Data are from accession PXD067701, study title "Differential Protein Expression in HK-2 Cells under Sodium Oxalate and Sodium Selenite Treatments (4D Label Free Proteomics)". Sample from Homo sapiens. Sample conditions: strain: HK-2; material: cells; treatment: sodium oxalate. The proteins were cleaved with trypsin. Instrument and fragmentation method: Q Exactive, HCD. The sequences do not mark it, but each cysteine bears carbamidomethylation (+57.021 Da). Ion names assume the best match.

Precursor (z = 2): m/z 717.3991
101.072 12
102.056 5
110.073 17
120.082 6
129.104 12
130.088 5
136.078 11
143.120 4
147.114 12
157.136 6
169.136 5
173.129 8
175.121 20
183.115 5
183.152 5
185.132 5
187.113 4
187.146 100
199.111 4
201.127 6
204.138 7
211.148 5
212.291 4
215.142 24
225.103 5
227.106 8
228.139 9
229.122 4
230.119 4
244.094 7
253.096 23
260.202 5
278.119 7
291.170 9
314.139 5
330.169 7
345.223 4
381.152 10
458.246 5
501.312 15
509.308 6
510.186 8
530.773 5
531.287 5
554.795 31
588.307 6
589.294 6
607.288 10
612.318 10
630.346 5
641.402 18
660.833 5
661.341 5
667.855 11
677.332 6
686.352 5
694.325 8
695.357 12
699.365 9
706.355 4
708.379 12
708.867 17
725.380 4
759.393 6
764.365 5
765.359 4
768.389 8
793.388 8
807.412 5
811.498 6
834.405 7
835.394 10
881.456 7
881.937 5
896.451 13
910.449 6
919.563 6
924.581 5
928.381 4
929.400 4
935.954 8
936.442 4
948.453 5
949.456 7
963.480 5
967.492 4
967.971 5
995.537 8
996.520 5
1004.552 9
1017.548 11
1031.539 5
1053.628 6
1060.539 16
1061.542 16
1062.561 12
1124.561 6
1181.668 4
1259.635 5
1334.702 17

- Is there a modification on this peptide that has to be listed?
  No, none.

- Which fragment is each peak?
  - y1+ +K, 147.114
- y2+ +L, 260.202
- y6+, 641.402
- y8+ +AV, 811.498
- y9+ +I, 924.581
- y10+ +E, 1053.628
- y11+ +Q, 1181.668
- b2+ +DH, 253.096
- b3+ +Q, 381.152
- b4+ +E, 510.186
- b6+ +IA, 694.325
- b7+ +V, 793.388
- b10+ +PVA, 1060.539
- b10++, 530.773
- y1-H2O+, 129.104
- y1-NH3+, 130.088
- p-H2O++, 708.379
- p-NH3++, 708.867
- imm(Q), 101.072
- imm(E), 102.056
- imm(H), 110.073
- b10+ iso1, 1061.542

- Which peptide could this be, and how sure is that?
  DHQEIAVPVANLK 99%

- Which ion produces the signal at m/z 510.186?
  m/z 510.186 corresponds to b4+, i.e. the first 4 residues (DHQE), charge 1+.

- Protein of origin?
  Nucleoplasmin-3 (NPM3, O75607), residues 90 to 102.